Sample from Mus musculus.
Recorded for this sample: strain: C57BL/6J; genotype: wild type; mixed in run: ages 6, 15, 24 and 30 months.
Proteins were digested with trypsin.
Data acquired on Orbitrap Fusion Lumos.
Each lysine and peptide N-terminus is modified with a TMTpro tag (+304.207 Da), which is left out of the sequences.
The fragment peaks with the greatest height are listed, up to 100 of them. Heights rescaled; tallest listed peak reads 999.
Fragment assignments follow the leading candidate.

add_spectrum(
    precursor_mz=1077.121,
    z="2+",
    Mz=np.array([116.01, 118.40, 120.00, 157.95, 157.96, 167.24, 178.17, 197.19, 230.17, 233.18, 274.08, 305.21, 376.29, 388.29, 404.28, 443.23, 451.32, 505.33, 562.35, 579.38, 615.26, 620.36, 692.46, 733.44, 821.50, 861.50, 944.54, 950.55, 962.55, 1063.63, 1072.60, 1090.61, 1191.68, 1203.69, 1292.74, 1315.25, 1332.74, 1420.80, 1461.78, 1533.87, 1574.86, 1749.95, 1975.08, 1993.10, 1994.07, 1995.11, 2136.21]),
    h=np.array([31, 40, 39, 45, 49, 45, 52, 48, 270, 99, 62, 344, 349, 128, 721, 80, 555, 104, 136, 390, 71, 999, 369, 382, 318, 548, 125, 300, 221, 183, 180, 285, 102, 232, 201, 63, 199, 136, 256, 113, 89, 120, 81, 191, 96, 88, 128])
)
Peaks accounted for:
- y1 +K, 451.32
- y2 +Q, 579.38
- y3 +L, 692.46
- y4 +E, 821.50
- y5 +E, 950.55
- y6 +L, 1063.63
- y7 +Q, 1191.68
- y8 +T, 1292.74
- y9 +Q, 1420.80
- y10 +L, 1533.87
- y12 +TD, 1749.95
- b1 +V, 404.28
- b2 +T, 505.33
- b3 +D, 620.36
- b4 +L, 733.44
- b5 +Q, 861.50
- b6 +T, 962.55
- b7 +Q, 1090.61
- b8 +L, 1203.69
- b9 +E, 1332.74
- b10 +E, 1461.78
- b11 +L, 1574.86
- y2-NH3, 562.35
- b6-H2O, 944.54
- b7-H2O, 1072.60
- a1, 376.29
- cleaved tag, 305.21
What it could be:
  VTDLQTQLEELQK - high, 99%
Modifications: only the fixed ones; Calculated monoisotopic mass: 2152.2236 Da; Explained intensity: 82%; Backbone bonds with an ion: 12 of 12; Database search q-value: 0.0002; Source protein: Golgin subfamily A member 4 (Golga4, Q91VW5); Location: 2085-2097; Observed mass: 2152.227 Da; Order not fixed by the main ion series: none